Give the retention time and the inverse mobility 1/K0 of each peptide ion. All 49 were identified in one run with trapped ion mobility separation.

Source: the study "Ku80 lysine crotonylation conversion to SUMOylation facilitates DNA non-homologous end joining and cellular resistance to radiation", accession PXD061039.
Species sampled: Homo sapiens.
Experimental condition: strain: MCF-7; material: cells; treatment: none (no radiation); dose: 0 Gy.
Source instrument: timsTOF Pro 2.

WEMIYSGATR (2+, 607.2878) RT 33.6 min; 1/K0 = 0.906
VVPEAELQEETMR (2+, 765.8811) RT 29.5 min; 1/K0 = 1.045
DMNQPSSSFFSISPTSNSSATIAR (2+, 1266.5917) RT 58.6 min; 1/K0 = 1.299
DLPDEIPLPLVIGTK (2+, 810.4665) RT 81.5 min; 1/K0 = 1.076
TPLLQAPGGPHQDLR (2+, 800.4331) RT 23.9 min; 1/K0 = 1.076
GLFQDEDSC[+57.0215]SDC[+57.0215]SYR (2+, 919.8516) RT 26.2 min; 1/K0 = 1.107
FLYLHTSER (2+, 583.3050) RT 18.5 min; 1/K0 = 0.931
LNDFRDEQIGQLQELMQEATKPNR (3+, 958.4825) RT 63.5 min; 1/K0 = 1.157
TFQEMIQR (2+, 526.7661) RT 21.3 min; 1/K0 = 0.867
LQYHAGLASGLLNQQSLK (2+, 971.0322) RT 40.3 min; 1/K0 = 1.205
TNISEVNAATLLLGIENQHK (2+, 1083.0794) RT 66.9 min; 1/K0 = 1.344
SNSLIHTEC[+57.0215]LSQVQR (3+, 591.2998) RT 22.8 min; 1/K0 = 0.824
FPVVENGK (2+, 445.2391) RT 12.7 min; 1/K0 = 0.799
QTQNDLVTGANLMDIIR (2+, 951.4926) RT 70.2 min; 1/K0 = 1.154
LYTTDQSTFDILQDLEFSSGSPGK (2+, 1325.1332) RT 81.0 min; 1/K0 = 1.342
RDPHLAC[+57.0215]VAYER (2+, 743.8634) RT 8.6 min; 1/K0 = 1.011
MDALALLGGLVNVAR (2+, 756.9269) RT 85.4 min; 1/K0 = 1.035
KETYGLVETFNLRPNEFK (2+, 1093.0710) RT 47.0 min; 1/K0 = 1.229
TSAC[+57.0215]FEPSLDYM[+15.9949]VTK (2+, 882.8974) RT 40.8 min; 1/K0 = 1.094
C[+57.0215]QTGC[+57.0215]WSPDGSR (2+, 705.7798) RT 9.9 min; 1/K0 = 0.939
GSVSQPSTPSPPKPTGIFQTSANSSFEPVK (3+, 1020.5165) RT 46.6 min; 1/K0 = 1.048
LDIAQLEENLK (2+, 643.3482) RT 56.4 min; 1/K0 = 0.962
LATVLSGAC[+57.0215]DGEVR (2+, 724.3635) RT 27.5 min; 1/K0 = 1.003
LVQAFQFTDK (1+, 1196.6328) RT 36.0 min; 1/K0 = 0.990
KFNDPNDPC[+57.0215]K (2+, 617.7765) RT 4.0 min; 1/K0 = 0.899
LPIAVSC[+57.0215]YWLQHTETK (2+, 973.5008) RT 52.1 min; 1/K0 = 1.253
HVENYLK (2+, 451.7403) RT 4.4 min; 1/K0 = 0.832
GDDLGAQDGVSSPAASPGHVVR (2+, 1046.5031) RT 20.3 min; 1/K0 = 1.176
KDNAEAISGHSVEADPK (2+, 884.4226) RT 6.5 min; 1/K0 = 1.087
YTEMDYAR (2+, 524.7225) RT 10.8 min; 1/K0 = 0.871
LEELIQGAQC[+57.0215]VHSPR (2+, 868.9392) RT 25.1 min; 1/K0 = 1.201
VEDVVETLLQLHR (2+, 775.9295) RT 62.7 min; 1/K0 = 1.095
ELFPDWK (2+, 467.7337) RT 44.6 min; 1/K0 = 0.799
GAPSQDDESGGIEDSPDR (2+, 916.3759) RT 9.8 min; 1/K0 = 1.065
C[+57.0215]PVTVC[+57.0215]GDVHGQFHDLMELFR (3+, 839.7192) RT 67.9 min; 1/K0 = 1.039
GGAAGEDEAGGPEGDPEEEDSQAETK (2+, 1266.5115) RT 11.3 min; 1/K0 = 1.204
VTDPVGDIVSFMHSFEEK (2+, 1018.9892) RT 82.4 min; 1/K0 = 1.239
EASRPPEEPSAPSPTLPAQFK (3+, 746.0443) RT 34.6 min; 1/K0 = 0.906
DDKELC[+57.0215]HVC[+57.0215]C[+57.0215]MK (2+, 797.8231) RT 8.8 min; 1/K0 = 1.032
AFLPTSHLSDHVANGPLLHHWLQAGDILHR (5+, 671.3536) RT 58.6 min; 1/K0 = 0.950
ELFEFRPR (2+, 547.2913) RT 29.1 min; 1/K0 = 0.915
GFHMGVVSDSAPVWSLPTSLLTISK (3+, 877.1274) RT 81.7 min; 1/K0 = 1.002
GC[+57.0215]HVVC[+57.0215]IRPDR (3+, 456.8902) RT 6.3 min; 1/K0 = 0.799
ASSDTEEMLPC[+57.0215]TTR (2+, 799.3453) RT 20.8 min; 1/K0 = 1.033
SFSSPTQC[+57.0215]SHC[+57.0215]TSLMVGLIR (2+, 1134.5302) RT 46.0 min; 1/K0 = 1.242
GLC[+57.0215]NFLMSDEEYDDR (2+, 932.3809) RT 54.5 min; 1/K0 = 1.153
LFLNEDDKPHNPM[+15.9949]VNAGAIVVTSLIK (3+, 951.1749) RT 62.6 min; 1/K0 = 1.079
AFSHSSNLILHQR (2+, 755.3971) RT 10.0 min; 1/K0 = 1.068
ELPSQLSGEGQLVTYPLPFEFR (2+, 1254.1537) RT 80.7 min; 1/K0 = 1.285